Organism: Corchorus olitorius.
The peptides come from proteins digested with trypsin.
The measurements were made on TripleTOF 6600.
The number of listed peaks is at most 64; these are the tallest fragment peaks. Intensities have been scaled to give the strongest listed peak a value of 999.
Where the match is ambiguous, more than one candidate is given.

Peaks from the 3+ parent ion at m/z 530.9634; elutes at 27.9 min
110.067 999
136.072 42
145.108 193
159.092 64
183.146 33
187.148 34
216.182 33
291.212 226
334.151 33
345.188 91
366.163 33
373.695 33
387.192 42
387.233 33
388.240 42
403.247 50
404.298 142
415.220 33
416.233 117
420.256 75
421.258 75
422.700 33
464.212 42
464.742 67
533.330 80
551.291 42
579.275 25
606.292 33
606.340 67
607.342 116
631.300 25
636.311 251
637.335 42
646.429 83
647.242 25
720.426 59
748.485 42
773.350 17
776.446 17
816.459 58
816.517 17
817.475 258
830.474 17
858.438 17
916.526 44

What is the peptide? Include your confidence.
[iTRAQ4plex]-EAAYGHATLEIK[iTRAQ4plex] 0.99

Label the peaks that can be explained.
{"636.311": "b5", "291.212": "y1", "145.108": "whole tag", "404.298": "y2", "416.233": "b3", "345.188": "b2", "646.429": "y4", "387.192": "b6^2", "415.220": "int. ATLE", "422.700": "b7^2"}

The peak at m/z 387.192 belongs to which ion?
The ion b6^2 accounts for m/z 387.192: the first 6 residues (EAAYGH), charge 2+.

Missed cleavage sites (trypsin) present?
None.

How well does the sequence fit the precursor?
Theory gives m/z 530.9625; the error is then +1.7 ppm.

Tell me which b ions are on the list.
b2, b3, b5, b6 and b7.